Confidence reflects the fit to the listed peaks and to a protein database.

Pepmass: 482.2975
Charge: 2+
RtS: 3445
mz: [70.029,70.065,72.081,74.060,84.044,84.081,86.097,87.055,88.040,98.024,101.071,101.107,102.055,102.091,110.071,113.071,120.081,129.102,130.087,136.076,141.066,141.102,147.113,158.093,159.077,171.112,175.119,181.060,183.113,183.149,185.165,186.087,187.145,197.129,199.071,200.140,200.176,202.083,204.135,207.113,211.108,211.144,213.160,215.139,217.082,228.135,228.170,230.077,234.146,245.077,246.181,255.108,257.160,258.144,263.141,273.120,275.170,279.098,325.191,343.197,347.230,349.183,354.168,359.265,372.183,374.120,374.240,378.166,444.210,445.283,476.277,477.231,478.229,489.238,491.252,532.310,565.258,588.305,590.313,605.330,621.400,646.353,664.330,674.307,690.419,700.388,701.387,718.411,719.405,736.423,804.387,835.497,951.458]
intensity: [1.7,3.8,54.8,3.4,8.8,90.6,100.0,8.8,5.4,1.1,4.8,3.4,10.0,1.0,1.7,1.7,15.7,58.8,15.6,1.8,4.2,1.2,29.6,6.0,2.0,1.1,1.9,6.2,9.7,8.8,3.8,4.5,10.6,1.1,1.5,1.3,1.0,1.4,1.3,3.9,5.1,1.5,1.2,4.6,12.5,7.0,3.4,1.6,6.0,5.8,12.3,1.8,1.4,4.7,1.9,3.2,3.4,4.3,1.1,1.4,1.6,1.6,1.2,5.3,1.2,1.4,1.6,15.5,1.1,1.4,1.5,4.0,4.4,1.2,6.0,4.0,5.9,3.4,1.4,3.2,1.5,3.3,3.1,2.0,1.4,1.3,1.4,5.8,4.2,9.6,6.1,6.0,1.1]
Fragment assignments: 147.113 -> y1 +K, 246.181 -> y2 +V, 359.265 -> y3 +I, 621.400 -> y5 +YV, 736.423 -> y6 +D, 835.497 -> y7 +V, 228.170 -> b2 +KV, 343.197 -> b3 +D, 605.330 -> b5 +YV, 718.411 -> b6 +I, 129.102 -> y1-18, 130.087 -> y1-17, 211.144 -> b2-17, 325.191 -> b3-18, 489.238 -> b4-17, 588.305 -> b5-17, 701.387 -> b6-17, 101.107 -> a1, 200.176 -> a2, 690.419 -> a6, 378.166 -> internal VDY, 477.231 -> internal VDYV, 491.252 -> internal DYVI, 72.081 -> imm(V), 84.081 -> imm(K-17), 86.097 -> imm(L/I), 88.040 -> imm(D), 136.076 -> imm(Y)
Suggested sequence: KVDYVIVK 99%
Modifications: none
Calculated mass: 962.5801 Da
Intensity explained: 64%
Protein's organism: Helicobacter pylori
Neutral mass: 962.580 Da

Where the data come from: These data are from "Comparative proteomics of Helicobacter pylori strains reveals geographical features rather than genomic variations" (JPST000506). Sample details: organism: Helicobacter pylori. The peptides result from digestion with trypsin.